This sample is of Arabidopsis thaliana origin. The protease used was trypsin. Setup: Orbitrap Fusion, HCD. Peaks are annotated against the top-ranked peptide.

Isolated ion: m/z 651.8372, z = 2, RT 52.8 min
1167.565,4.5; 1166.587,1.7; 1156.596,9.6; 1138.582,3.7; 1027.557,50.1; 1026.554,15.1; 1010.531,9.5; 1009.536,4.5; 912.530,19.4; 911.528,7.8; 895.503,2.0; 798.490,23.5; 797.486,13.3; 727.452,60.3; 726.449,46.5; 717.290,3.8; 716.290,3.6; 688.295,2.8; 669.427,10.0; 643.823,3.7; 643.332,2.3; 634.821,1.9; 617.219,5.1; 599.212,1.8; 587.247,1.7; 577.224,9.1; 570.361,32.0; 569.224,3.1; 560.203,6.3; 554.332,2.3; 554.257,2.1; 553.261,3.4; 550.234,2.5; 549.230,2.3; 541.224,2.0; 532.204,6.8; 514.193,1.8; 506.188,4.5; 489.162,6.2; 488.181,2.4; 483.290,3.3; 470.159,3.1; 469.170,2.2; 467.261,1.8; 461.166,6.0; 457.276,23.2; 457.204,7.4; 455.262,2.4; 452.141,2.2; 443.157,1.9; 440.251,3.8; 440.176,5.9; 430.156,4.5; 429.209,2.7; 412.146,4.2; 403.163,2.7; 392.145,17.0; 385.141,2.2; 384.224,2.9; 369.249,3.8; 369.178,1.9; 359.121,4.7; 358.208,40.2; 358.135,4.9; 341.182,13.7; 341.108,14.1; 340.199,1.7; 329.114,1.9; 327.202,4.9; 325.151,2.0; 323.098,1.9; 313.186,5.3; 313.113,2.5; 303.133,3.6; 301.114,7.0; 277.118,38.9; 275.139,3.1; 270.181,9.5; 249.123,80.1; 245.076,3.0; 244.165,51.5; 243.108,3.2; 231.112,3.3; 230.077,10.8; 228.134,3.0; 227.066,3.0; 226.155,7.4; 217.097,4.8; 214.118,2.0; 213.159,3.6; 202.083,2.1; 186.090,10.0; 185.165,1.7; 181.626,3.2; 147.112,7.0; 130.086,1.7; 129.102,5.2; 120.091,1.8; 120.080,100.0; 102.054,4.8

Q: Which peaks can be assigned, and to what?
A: 147.11: y1 +K | 244.17: y2 +P | 358.21: y3 +N | 457.28: y4 +V | 570.36: y5 +I | 669.43: y6 +V | 726.45: y7 +G | 797.49: y8 +A | 911.53: y9 +N | 1026.55: y10 +D | 277.12: b2 +FE | 392.15: b3 +D | 506.19: b4 +N | 577.22: b5 +A | 129.10: y1-H2O | 130.09: y1-NH3 | 226.16: y2-H2O | 340.20: y3-H2O | 341.18: y3-NH3 | 440.25: y4-NH3 | 1009.54: y10-NH3 | 1138.58: y11-NH3 | 488.18: b4-H2O | 489.16: b4-NH3 | 560.20: b5-NH3 | 617.22: b6-NH3 | 716.29: b7-NH3 | 249.12: a2 | 549.23: a5 | 185.17: internal-VI-CO | 202.08: internal-DN-CO | 213.16: internal-VI | 214.12: internal-VN | 227.07: internal-ED-H2O | 228.13: internal-AGV | 230.08: internal-DN | 243.11: internal-NAG | 245.08: internal-ED | 270.18: internal-GVI | 301.11: internal-DNA | 327.20: internal-IVN | 341.11: internal-EDN-H2O | 358.14: internal-DNAG | 359.12: internal-EDN | 369.25: internal-GVIV | 430.16: internal-EDNA | 102.05: imm(E) | 120.08: imm(F)

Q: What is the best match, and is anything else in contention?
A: FEDNAGVIVNPK
How sure: secure
Other contenders: nothing close

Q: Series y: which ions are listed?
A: y1, y2, y3, y4, y5, y6, y7, y8, y9 and y10.